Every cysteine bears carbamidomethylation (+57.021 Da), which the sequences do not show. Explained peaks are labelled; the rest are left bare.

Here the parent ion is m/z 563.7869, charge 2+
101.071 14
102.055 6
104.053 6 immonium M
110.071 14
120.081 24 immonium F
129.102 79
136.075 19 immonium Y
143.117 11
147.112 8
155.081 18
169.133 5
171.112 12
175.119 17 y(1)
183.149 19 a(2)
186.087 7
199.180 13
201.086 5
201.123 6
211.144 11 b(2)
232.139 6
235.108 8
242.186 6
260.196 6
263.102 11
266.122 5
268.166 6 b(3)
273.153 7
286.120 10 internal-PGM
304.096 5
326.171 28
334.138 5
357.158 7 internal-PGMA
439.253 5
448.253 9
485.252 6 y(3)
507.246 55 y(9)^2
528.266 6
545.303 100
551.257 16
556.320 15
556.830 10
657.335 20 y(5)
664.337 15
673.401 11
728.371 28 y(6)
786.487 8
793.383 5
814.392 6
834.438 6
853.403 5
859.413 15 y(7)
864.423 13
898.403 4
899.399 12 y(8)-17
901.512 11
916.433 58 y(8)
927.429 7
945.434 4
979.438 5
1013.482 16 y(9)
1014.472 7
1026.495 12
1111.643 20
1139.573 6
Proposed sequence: LPGMATAFYR (99%)
Modified residues: none
Molecular formula: C52H79N13O13S
Bonds covered: 7 of 9
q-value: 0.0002
Probably mixed in: LGQEAIHQYVPLDLKPSVSR, 4+, precursor 563.31. Ions: 171.11 b(2); 448.25 y(4); 545.30 y(5); 673.40 y(6); 786.49 y(7); 901.51 y(8); 1111.64 y(10)

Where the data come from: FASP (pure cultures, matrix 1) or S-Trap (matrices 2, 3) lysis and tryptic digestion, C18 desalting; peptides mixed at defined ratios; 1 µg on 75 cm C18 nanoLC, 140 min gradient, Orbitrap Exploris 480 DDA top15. The protease here was trypsin. The measurements used Orbitrap Exploris 480 as the mass spectrometer and HCD for fragmentation.